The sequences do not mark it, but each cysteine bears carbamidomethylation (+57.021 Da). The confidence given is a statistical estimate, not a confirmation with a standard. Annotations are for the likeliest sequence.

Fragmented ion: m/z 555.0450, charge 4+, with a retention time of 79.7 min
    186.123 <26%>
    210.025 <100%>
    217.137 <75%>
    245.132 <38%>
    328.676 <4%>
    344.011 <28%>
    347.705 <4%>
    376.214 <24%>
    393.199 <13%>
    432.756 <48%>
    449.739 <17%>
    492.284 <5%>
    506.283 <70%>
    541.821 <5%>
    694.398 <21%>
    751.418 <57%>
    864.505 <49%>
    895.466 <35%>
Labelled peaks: 751.418 [y6] | 376.214 [y6++] | 449.739 [y7++ +F]
Likeliest peptide: LVYDFLFIPPNFSFTIQR
Estimated probability: 30%
Alternative assignments: anything else [70%]
Observed mass: 2216.151 Da

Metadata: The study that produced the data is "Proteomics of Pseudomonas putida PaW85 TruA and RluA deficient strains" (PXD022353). Material from Pseudomonas putida KT2440 was analysed. Experimental condition: strain: PaW85 (KT2440 isogenic); material: whole cells; genotype: truA deletion; medium: M9 glucose + casamino acids; time: mid-log phase. Digested with trypsin. Data were collected on LTQ Orbitrap XL.